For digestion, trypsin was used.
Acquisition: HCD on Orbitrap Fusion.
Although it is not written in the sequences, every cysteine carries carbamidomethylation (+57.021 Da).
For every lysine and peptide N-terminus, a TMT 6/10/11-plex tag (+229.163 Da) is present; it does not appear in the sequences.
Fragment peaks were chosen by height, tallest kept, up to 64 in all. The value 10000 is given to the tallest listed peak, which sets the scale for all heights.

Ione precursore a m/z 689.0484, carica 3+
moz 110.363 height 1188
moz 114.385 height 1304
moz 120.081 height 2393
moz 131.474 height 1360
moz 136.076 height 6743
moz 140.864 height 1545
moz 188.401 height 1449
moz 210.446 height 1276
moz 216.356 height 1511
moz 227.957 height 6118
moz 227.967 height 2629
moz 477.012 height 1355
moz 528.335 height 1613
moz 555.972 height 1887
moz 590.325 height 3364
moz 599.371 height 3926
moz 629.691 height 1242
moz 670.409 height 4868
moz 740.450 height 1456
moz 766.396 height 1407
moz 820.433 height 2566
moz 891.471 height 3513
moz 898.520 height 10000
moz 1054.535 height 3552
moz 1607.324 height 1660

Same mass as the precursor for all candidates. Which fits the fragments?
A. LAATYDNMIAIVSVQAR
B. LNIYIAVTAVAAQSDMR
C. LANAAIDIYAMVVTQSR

Answer: C
How many b and y ions does each candidate match? 0 for A, 0 for B and 8 for C.

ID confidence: 0.99
Interpreted peaks: 590.33 [y(5)], 820.43 [y(7) +MV], 891.47 [y(8) +A], 1054.54 [y(9) +Y], 528.34 [b(3) +LAN], 599.37 [b(4) +A], 670.41 [b(5) +A], 898.52 [b(7) +ID], 136.08 [imm(Y)]